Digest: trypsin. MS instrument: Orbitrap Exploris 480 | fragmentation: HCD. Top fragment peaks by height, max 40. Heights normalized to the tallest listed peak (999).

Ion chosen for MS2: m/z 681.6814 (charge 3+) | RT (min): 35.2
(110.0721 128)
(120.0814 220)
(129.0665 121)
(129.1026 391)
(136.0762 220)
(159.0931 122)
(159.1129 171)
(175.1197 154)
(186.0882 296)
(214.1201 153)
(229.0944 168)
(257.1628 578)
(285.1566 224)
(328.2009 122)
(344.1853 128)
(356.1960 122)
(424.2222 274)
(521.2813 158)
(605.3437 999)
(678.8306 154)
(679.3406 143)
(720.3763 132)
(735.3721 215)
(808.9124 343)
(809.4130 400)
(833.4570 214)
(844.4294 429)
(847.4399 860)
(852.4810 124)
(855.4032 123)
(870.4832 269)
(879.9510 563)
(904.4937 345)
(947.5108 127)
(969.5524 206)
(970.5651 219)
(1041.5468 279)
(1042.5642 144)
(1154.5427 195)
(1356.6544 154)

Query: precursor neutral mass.
Applying (m/z − 1.00728) × 3 yields 2042.022 Da.

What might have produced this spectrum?
AGGVAAFIDAEHALDPVYAR
Confidence: highly likely

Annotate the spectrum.
* 175.1197 = y1 +R
* 605.3437 = y5
* 720.3763 = y6 +D
* 833.4570 = y7 +L
* 904.4937 = y8 +A
* 1041.5468 = y9 +H
* 521.2813 = y9++
* 1356.6544 = y12 +DAE
* 678.8306 = y12++
* 735.3721 = y13++ +I
* 808.9124 = y14++ +F
* 844.4294 = y15++ +A
* 879.9510 = y16++ +A
* 129.0665 = b2 +AG
* 186.0882 = b3 +G
* 285.1566 = b4 +V
* 356.1960 = b5 +A
* 257.1628 = a4
* 328.2009 = a5
* 214.1201 = internal GGV
* 110.0721 = immonium H
* 120.0814 = immonium F
* 136.0762 = immonium Y
* 809.4130 = y14++ isotope

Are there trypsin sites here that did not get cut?
No missed cleavages.

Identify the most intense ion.
The peak at m/z 605.3437 is y5: the last 5 residues (PVYAR), charge 1+.

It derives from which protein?
Protein RecA (recA, A0A8S0WQA3), residues 87 to 106.

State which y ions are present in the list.
y1, y5, y6, y7, y8, y9, y12, y13, y14, y15 and y16.